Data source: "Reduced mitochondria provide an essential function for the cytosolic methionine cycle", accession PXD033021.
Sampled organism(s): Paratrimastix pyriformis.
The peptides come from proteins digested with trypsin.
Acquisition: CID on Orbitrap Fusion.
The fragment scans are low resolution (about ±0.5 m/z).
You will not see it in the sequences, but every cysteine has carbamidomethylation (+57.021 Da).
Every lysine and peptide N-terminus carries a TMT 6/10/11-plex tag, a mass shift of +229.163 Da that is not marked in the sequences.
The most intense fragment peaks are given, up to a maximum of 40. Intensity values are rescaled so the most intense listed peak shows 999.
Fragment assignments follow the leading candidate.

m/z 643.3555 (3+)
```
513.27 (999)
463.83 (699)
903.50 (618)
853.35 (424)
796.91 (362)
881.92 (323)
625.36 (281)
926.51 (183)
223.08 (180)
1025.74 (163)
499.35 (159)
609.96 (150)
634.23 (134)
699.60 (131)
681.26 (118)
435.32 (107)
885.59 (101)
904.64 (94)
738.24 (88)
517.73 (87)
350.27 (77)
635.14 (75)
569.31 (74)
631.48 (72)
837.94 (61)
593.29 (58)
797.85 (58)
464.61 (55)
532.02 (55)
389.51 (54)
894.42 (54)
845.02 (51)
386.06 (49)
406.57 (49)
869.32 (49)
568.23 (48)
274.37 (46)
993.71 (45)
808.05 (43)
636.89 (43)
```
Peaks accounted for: y2 = 223.08 | y9 = 903.50 | b4 = 699.60 | b6²⁺ = 435.32 | b7 = 926.51 | b7²⁺ = 463.83 | b8 = 1025.74 | b8²⁺ = 513.27 | b14²⁺ = 796.91 | b15²⁺ = 853.35 | b16²⁺ = 881.92 | y9 M+1 = 904.64
Candidates: {"CPLVLGGVPVGENALGF": "90%"}
Molecular formula: C85[13C]4H143N20[15N]O24S
Share of listed intensity explained: 66%
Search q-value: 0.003
Protein: Ribosome biogenesis protein BMS1 (PAPYR_7840, A0ABQ8UEF3)
Location: 1170-1186
Species: Paratrimastix pyriformis
Termini: one end was not made by the enzyme